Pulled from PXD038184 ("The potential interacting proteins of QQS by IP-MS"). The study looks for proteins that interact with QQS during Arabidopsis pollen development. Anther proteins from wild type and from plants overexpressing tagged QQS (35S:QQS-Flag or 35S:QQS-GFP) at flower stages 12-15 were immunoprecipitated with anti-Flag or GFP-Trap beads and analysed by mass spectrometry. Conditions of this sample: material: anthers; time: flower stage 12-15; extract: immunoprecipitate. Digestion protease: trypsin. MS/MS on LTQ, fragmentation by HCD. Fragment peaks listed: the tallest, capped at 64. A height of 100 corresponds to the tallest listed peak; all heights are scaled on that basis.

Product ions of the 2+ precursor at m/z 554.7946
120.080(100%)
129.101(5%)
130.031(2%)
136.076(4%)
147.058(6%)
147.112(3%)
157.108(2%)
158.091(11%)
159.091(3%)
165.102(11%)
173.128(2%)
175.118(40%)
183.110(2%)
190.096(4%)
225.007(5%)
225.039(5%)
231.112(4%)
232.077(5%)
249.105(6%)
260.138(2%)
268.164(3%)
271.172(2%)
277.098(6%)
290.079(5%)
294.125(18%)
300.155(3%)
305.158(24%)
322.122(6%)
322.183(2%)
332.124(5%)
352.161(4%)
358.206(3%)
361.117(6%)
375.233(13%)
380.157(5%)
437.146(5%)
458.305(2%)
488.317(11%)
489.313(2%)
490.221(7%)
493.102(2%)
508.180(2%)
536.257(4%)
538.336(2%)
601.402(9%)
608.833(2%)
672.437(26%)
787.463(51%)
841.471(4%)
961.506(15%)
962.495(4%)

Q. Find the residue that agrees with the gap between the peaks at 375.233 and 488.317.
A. The match is leucine or isoleucine (L/I): gap 113.084, residue mass 113.084.

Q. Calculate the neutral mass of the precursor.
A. 1107.575 Da. Working: subtract the proton mass 1.00728 from the m/z, then multiply by 2.

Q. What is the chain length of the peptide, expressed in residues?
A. 9 residues long.

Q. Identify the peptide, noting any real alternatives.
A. FC[Propionamide]DALISIR
Probability: 0.90
Alternatives: none found

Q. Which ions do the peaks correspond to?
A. imm. F at 120.080, y1-H2O at 157.108, y1-NH3 at 158.091, y1 at 175.118, y2-NH3 at 271.172, internal-C[Propionamide]D at 290.079, a2 at 294.125, internal-DAL at 300.155, b2 at 322.122, y3-NH3 at 358.206, internal-C[Propionamide]DA at 361.117, y3 at 375.233, b3 at 437.146, y4 at 488.317, b4 at 508.180, y5 at 601.402, y6 at 672.437, y7 at 787.463, y8 at 961.506

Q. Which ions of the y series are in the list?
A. y1, y3, y4, y5, y6, y7 and y8.

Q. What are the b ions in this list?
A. b2, b3 and b4.